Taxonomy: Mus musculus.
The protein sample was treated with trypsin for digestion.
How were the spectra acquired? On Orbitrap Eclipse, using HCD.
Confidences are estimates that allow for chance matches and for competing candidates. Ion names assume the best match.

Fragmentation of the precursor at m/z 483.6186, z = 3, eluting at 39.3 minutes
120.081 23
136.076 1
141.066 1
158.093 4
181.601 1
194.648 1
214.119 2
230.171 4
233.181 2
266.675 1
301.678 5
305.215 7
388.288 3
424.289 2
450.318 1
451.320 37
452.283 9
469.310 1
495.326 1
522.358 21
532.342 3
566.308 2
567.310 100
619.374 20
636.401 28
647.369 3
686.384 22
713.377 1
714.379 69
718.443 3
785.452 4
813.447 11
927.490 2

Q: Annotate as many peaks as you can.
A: imm(F) at 120.081; int(VN) at 214.119; intact tag at 305.215; a1 at 424.289; y1 at 451.320; b1 at 452.283; y2 at 522.358; b2 at 567.310; y3-NH3 at 619.374; y3 at 636.401; a3 at 686.384; b3 at 714.379; y4-NH3 at 718.443; a4 at 785.452; b4 at 813.447; b5 at 927.490

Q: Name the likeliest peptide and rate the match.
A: (tmtpro)-FDFVNAK(tmtpro) [99%]

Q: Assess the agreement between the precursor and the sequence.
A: Expected m/z 483.6180; deviation +1.3 ppm.

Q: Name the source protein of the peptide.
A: FACT complex subunit SSRP1 (Ssrp1, Q08943), residues 415 to 421.